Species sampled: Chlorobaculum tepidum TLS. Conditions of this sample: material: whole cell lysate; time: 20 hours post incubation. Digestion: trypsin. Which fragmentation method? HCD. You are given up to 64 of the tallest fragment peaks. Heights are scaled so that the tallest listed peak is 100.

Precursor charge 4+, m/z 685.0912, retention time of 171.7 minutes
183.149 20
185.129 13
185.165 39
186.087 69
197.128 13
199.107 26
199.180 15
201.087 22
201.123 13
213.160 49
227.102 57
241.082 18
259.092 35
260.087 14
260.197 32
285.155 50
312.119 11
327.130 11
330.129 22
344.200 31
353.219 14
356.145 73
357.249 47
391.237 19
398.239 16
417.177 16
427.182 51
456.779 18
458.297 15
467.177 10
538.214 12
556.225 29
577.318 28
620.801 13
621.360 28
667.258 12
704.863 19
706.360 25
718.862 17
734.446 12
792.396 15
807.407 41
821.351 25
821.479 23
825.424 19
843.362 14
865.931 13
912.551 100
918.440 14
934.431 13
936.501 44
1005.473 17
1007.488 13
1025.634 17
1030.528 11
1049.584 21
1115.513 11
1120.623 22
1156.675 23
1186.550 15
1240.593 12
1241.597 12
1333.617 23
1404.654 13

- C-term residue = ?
  K, lysine.

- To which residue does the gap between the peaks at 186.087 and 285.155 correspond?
  The step is 99.068; valine (V) has residue mass 99.068 and matches it.

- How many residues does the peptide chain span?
  A total of 23 residues.

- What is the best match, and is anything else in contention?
  ANVIAFDKEDHPVFFAETEWMLK
Estimated probability: 99%

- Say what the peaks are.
  186.09 b2; 285.16 b3; 807.41 y6; 260.20 y2; 344.20 int. PVF; 577.32 y4; 706.36 y5; 391.24 y3; 718.86 b13^2; 417.18 int. TEW; 398.24 b4; 792.40 b14^2; 918.44 y7-H2O; 1007.49 y8; 865.93 b15^2; 620.80 b11^2; 1241.60 b11 13C; 1240.59 b11
Probable co-eluting peptide: SDGM[+15.9949]PIGFIAIDSIYTPIK [z=3] - 260.09 b3; 357.25 y3; 458.30 y4; 621.36 y5; 734.45 y6; 821.35 b8; 821.48 y7; 934.43 b9; 936.50 y8; 1005.47 b10; 1049.58 y9; 1120.62 y10